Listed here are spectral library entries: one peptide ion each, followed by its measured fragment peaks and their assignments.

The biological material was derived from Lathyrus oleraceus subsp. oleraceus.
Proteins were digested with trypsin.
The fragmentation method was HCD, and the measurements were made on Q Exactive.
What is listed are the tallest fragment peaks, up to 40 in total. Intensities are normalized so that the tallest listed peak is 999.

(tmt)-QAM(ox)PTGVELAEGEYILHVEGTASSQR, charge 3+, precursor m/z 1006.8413
110.072 999 imm H
136.076 410 imm Y
175.119 338 y1
187.071 148 int EG
201.087 167 int AE
209.140 419 int HV-CO
230.170 638 intact tag
237.134 195 int HV
243.098 233
251.150 294 int LH
259.092 175
316.114 167 int EGE
330.234 182 a1
348.166 152
358.228 515 b1
372.140 268
376.276 340
407.209 178
429.266 617 b2
465.749 263
484.240 199 int PTGVE
498.271 139
512.303 497 b3-CH4SO
530.270 212 y5-H2O
548.278 199 y5
576.301 805 b3
586.812 157
633.391 156
706.347 541 y7
767.421 269 b6-CH4SO
817.381 161 y8-H2O
831.425 328 b6
835.390 803 y8
866.492 210 b7-CH4SO
930.490 185 b7
934.460 786 y9
995.535 349 b8-CH4SO
1059.532 452 b8
1071.516 562 y10
1184.599 401 y11
Match probability: 99%

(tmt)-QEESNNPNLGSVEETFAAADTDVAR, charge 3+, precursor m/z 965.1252
120.081 178 imm F
167.081 238
175.119 707 y1
212.103 528 int NP
213.087 102
217.082 105 int ES
229.129 157 y2-NH3
230.170 626 intact tag
246.157 131 y2
296.123 131
315.259 106
323.135 115
324.119 135
325.187 101 int PNL
343.254 233
345.224 617 y3
358.228 249 b1
376.275 270
403.146 101 int ADTD
442.322 124
452.177 156
457.707 109
487.272 222 b2
491.302 163
561.299 533 y5
563.255 116
599.409 148
616.314 339 b3
628.308 182
676.324 110 y6
685.333 102 b4-H2O
703.344 213 b4
747.360 173 y7
817.388 434 b5
818.398 486 y8
889.439 381 y9
903.437 153 a6
914.406 206 b6-NH3
931.432 999 b6
1036.505 199 y10
Match probability: 99%